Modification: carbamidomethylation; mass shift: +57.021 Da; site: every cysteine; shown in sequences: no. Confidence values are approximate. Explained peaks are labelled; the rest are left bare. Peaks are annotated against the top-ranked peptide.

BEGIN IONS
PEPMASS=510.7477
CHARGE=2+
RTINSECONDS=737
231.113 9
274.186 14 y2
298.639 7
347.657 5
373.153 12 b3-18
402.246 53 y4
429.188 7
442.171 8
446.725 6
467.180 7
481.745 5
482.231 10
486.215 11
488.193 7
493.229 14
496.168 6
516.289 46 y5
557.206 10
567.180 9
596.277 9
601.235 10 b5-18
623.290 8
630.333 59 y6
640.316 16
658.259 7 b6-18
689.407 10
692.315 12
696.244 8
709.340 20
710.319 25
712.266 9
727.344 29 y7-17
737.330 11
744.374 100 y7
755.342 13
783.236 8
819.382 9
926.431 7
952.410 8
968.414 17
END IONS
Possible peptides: {"EFNNNGAVR": "confident, 99%"}
Formula: C42H65N15O15; Matched intensity: 51%; Backbone bonds with an ion: 5 of 8; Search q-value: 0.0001; Precursor neutral mass: 1019.481 Da; Order not fixed by the main ion series: E1-F2, G6-A7, V8-R9

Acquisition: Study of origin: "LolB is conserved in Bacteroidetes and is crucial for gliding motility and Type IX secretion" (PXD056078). Taxonomy: Flavobacterium johnsoniae. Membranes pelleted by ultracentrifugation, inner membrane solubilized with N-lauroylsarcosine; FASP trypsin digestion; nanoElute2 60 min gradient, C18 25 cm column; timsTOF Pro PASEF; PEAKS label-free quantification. The protease here was trypsin. These spectra were measured on timsTOF Pro.